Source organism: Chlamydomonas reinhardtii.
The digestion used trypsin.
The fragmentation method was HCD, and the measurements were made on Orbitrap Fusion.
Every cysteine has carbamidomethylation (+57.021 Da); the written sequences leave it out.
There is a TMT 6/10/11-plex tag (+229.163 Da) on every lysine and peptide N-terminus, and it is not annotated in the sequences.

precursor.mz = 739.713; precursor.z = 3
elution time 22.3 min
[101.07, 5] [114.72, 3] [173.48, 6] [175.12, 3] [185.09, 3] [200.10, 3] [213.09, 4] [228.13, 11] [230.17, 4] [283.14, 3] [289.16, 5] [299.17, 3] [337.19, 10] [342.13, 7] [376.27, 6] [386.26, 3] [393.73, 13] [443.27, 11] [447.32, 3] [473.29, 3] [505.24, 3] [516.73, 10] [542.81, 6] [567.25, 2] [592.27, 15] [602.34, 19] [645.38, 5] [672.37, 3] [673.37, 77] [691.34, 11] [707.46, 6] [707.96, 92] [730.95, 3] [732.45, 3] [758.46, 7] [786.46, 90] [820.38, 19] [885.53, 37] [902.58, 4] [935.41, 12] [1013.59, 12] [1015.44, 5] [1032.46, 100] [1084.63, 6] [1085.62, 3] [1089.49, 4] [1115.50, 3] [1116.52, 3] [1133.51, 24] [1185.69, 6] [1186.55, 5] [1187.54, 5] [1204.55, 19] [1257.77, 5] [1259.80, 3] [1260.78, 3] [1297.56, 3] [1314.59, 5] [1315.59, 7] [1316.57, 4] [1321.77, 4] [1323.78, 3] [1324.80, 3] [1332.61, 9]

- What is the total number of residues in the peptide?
  Length: 19 residues.

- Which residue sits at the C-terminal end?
  Arginine (R)

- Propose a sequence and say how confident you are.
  {"GSVEAIVQATPDEVSSENR": "very high, 99%"}

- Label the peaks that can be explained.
  1032.46 = y9 | 786.46 = b6 | 673.37 = b5 | 885.53 = b7 | 1133.51 = y10 | 602.34 = b4 | 820.38 = y7 | 1204.55 = y11 | 592.27 = y5 | 935.41 = y8 | 1013.59 = b8 | 691.34 = y6 | 228.13 = int(VQ) | 516.73 = y9 2+ | 1332.61 = y12 | 758.46 = a6 | 342.13 = int(PDE) | 1315.59 = y12-NH3 | 1084.63 = b9 | 1314.59 = y12-H2O | 289.16 = y2 | 645.38 = a5 | 101.07 = imm. Q | 1015.44 = y9-NH3 | 213.09 = int(PD) | 230.17 = cleaved tag | 200.10 = int(QA) | 175.12 = y1 | 299.17 = int(VQA) | 1115.50 = y10-H2O | 505.24 = y4 | 473.29 = b3 | 185.09 = int(PD-CO) | 567.25 = y10 2+

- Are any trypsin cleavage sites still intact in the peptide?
  The peptide contains none.

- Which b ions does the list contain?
  b3, b4, b5, b6, b7, b8 and b9.

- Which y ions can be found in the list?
  y1, y2, y4, y5, y6, y7, y8, y9, y10, y11 and y12.